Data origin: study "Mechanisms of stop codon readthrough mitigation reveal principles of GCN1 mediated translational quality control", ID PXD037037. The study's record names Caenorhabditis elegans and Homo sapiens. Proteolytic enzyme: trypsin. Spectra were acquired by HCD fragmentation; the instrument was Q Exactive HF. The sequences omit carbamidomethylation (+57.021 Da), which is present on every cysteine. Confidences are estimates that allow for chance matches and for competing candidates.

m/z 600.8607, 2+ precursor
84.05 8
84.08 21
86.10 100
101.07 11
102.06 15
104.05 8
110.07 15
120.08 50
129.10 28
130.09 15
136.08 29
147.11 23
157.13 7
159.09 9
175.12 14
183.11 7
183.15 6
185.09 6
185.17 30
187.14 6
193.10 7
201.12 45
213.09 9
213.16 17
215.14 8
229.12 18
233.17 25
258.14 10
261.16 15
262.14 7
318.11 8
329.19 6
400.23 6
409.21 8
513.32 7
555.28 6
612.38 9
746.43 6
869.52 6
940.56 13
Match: FLAGTVVIAPGR (confident)
Calculated monoisotopic mass: 1199.7026 Da
Precursor error: +3.5 ppm
Source protein: Anion exchange protein (abts-4, Q58QG8)
Protein's organism: Caenorhabditis elegans
Neutral mass: 1199.707 Da
Fragment assignments: immonium L/I = 86.10, immonium F = 120.08, y1 = 175.12, a2 = 233.17, int(GTV) = 258.14, b2 = 261.16, y3 = 329.19, y4 = 400.23, y5 = 513.32, y6 = 612.38, y9 = 869.52, y10 = 940.56